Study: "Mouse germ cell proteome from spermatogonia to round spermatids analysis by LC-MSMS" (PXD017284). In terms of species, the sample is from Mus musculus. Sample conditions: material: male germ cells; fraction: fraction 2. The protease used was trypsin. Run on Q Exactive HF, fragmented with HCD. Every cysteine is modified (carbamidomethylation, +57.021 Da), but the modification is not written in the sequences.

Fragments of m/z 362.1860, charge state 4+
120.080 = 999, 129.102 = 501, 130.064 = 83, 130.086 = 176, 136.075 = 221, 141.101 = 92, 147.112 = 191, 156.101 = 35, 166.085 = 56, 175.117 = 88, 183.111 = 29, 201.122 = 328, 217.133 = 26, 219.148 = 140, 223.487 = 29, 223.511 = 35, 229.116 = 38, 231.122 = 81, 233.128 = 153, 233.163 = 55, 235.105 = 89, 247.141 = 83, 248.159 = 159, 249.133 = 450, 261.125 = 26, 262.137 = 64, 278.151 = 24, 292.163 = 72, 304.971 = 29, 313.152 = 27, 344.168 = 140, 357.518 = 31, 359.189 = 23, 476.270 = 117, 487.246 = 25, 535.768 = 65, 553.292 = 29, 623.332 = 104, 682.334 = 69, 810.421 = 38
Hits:
1. DLFPYKEYKDK [0.99]
Modified residues: none
Formula: C69H100N14O20
Calculated monoisotopic mass: 1444.7238 Da
Precursor error: -6.2 ppm
Explained intensity: 57%
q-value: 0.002
Protein match: Hepatoma-derived growth factor-related protein 3 (Hdgfl3, Q9JMG7)
Protein positions: 61-71
Taxon: Mus musculus
Observed mass: 1444.715 Da
Assignments:
- imm(F), 120.08
- y1-H2O, 129.10
- y1-NH3, 130.09
- imm(Y), 136.08
- y1, 147.11
- a2, 201.12
- b2, 229.12
- y2, 262.14
- int(YK), 292.16
- y8^3+, 357.52
- y7^2+, 487.25
- y8^2+, 535.77
- y4, 553.29
- y5, 682.33
- y6, 810.42